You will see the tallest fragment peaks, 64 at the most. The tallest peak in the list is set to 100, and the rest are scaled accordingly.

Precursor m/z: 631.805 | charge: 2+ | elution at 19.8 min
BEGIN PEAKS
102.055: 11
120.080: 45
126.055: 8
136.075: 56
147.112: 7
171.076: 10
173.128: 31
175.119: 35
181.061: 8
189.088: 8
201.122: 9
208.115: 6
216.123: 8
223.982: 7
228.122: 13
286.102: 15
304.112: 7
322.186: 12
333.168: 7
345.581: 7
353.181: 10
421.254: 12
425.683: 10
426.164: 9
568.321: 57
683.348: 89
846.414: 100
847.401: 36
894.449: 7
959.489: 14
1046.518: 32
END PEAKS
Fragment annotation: {"175.119": "y1+ +R", "322.186": "y2+ +F", "421.254": "y3+ +V", "568.321": "y4+ +F", "683.348": "y5+ +D", "846.414": "y6+ +Y", "959.489": "y7+ +L", "1046.518": "y8+ +S", "304.112": "b3+ +ESS", "286.102": "b3-H2O+", "102.055": "a1+", "189.088": "a2+", "173.128": "internal-SL-CO", "201.122": "internal-SL", "426.164": "internal-YDF", "120.080": "imm(F)", "136.075": "imm(Y)"}
Match: ESSLYDFVFR, high
Theoretical neutral mass: 1261.5979 Da
Matched intensity: 79%
Bonds covered: 8 of 9
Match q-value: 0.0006
From protein: Uncharacterized protein (DDB_G0293128, Q54C68)
Residues: 1496-1505
Protein's organism: Dictyostelium discoideum
Observed mass: 1261.595 Da
Residues the ladder does not order: E1-S2

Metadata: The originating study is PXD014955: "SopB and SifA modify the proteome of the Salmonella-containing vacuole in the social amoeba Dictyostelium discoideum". Species listed for the study: Dictyostelium discoideum and Salmonella enterica subsp. enterica serovar Typhimurium str. 14028S. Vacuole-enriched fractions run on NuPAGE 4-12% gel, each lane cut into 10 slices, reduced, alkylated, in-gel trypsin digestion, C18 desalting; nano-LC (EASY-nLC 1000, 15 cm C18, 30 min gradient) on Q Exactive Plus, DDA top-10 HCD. Recorded for this sample: fraction: gel slice 1. Proteins were digested with trypsin. Acquired with HCD fragmentation.